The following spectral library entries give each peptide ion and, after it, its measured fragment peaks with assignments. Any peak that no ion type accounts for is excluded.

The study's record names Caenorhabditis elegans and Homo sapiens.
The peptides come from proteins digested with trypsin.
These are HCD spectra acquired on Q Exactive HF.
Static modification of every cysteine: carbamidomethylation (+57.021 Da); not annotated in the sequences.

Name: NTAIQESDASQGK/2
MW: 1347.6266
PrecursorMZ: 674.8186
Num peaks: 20
101.071 11 imm. Q
101.107 7 imm. K
129.102 93 y1-H2O
130.086 12 y1-NH3
147.112 25 y1
188.101 11 a2
198.086 14 b2-H2O
199.070 7 b2-NH3
204.133 17 y2
216.098 100 b2
269.123 21 b3-H2O
270.109 9 b3-NH3
287.135 34 b3
419.225 13 y4
490.256 16 y5
692.316 14 y7
821.367 16 y8
932.397 22 y9-NH3
949.406 9 y9
1062.500 12 y10
Conf.: confident

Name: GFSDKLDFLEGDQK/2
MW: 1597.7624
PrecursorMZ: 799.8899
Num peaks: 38
120.080 41 imm. F
129.102 100 y1-H2O
130.086 19 y1-NH3
147.112 26 y1
177.102 60 a2
205.097 30 b2
243.134 6 int. LE
244.092 5 int. DQ
244.129 12 int. DK
257.160 31 y2-H2O
258.144 50 y2-NH3
274.118 5 b3-H2O
275.171 36 y2
292.129 6 b3
313.150 9 int. SDK-H2O
331.162 8 int. SDK
357.213 5 int. DKL
376.185 7 int. LDF
389.146 6 b4-H2O
390.199 8 y3
429.212 11 y4-H2O
444.245 7 int. SDKL
447.218 29 y4
535.248 6 b5
558.248 7 y5-H2O
576.262 20 y5
630.325 8 b6-H2O
648.333 13 b6
689.345 10 y6
763.357 11 b7
836.409 18 y7
910.429 6 b8
951.434 30 y8
1023.516 6 b9
1064.525 22 y9
1192.627 6 y10
1307.636 5 y11
1394.679 8 y12
Conf.: confident